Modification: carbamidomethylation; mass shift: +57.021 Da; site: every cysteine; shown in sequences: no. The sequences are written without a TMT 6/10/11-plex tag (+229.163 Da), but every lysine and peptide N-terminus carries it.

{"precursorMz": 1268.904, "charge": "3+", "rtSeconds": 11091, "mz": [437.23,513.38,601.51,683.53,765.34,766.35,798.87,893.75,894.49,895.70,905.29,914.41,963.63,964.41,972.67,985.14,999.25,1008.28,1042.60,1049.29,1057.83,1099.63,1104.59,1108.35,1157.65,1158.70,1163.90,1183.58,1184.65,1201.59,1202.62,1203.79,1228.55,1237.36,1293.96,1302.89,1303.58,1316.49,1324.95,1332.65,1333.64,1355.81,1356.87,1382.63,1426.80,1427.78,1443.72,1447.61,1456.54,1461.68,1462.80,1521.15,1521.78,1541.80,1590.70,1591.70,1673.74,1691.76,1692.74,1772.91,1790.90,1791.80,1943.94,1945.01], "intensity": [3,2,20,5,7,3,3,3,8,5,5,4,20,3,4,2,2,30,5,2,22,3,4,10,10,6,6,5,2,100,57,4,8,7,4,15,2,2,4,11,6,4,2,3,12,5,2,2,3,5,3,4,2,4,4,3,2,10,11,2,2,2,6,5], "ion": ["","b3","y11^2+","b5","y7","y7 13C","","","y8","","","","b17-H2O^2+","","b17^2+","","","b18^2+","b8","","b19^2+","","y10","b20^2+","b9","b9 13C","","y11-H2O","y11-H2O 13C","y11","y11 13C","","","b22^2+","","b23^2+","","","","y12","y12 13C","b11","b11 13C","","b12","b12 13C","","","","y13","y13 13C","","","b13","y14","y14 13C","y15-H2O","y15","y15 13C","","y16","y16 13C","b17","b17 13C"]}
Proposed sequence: LGLGIDEDDPTADDT(fo)SAAVTEEMPPLEGDDDTSR
Posterior probability: 50%
Lower-ranked matches: LGLGIDEDDPTADDTS(fo)AAVTEEMPPLEGDDDTSR - 35%
Organism: Homo sapiens; Neutral mass: 3803.690 Da

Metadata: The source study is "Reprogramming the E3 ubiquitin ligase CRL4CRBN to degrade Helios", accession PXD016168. The sample analysed here came from Homo sapiens. Conditions of this sample: run type: fraction series; strain: Jurkat; material: cells; health: T-cell acute lymphoblastic leukemia cell line; time: 4 hours; tmt channels: vehicle (DMSO) x3, ALV1 1 µM, ALV2 1 µM; fraction: 11. The digesting enzyme was trypsin. Instrument: Orbitrap Fusion Lumos (fragmentation by CID). Fragment tolerance: 0.5 m/z.